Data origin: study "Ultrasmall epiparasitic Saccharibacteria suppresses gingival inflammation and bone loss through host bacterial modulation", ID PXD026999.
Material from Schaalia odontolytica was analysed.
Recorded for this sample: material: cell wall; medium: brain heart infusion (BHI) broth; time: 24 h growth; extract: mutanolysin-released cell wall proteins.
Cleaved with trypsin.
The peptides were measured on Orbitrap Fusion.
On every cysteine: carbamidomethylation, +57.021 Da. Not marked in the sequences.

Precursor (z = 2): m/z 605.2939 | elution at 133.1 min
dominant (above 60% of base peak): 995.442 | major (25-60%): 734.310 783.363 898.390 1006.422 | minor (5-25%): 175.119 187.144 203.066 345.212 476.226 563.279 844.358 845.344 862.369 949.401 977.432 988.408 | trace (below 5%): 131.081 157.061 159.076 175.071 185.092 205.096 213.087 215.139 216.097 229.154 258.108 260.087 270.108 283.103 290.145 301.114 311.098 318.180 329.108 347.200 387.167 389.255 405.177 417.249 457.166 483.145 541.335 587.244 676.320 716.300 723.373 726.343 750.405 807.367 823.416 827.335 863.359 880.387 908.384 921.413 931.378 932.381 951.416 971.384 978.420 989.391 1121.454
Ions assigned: 175.119: y1 +R | 347.200: y3 +TA | 563.279: y5 +SE | 726.343: y6 +Y | 783.363: y7 +G | 898.390: y8 +D | 995.442: y9 +P | 215.139: b2 +TI | 880.387: y8-H2O | 977.432: y9-H2O | 978.420: y9-NH3 | 187.144: a2 | 185.092: int(PD-CO) | 213.087: int(PD) | 270.108: int(PDG)
Peptide: TIPDGYSETAR, 99%
Molecular formula: C51H80N14O20; Error: +4.9 ppm; Intensity explained: 49%; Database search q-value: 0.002; Species: Schaalia odontolytica; Observed mass: 1208.573 Da; Order not fixed by the main ion series: T1-I2, S7-E8, T9-A10